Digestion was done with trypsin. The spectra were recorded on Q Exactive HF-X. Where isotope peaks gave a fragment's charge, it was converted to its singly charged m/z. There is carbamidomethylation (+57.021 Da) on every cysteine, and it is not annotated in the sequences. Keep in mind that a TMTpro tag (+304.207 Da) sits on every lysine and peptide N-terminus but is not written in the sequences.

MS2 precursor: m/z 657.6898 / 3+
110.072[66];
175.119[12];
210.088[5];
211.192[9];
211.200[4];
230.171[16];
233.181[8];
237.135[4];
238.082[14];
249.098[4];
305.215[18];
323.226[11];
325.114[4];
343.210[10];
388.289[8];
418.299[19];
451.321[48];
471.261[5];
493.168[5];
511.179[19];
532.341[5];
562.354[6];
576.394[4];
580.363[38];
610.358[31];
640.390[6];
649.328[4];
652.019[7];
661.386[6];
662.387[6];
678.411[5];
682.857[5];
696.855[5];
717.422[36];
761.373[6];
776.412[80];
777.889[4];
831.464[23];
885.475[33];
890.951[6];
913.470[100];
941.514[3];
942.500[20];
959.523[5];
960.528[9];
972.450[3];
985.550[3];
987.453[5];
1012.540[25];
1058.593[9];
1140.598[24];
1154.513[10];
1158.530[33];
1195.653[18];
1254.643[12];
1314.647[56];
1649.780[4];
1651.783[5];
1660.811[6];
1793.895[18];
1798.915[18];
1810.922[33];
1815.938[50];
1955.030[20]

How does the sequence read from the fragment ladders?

Taking the precursor at m/z 657.6898 with its charge of 3+, we get a neutral mass of 1970.048 Da.

The y series is read from the C-terminus and starts from water plus a proton (19.018):
y1 451.321: +432.303 = K(+304.21)
y2 580.363: +129.042 = E
y3 717.422: +137.059 = H
y4 831.464: +114.042 = N
y5 959.523: +128.059 = Q
y6 1058.593: +99.070 = V
y7 1195.653: +137.060 = H
MH+ minus the last y ion: 775.40 = an unassigned stretch

b-ion series, N-terminus onward, starting at 1.007 (a proton):
b1 418.299: +417.292 = L/I with the terminal +304.21
b2 532.341: +114.042 = N
b3 661.386: +129.045 = E
b4 776.412: +115.026 = D
b5 913.470: +137.058 = H
b6 1012.540: +99.070 = V
b7 1140.598: +128.058 = Q
b8 1254.643: +114.045 = N
Gap from the last b ion to MH+ - H2O: 698.40 = an unassigned stretch

The sequence assigned to this spectrum is INEDHVQNHEK, and its computed mass is 1970.047 Da. The steps do not tell L from I, so the letters chosen there are not shown by the ladders.

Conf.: secure
Ions assigned: b5 (913.470), b4 (776.412), Imm-H (110.072), y1 (451.321), y2 (580.363), y3 (717.422), a5 (885.475), b6 (1012.540), b7 (1140.598), y4 (831.464), y5-NH3 (942.500), b1 (418.299), cleaved tag (305.215), y7 (1195.653), b8 (1254.643), y6 (1058.593), precursor-NH3³⁺ (652.019), y2-H2O (562.354), b3 (661.386), b2 (532.341), y5 (959.523), y5-H2O²⁺ (471.261), int. HV (237.135), y5-H2O (941.514)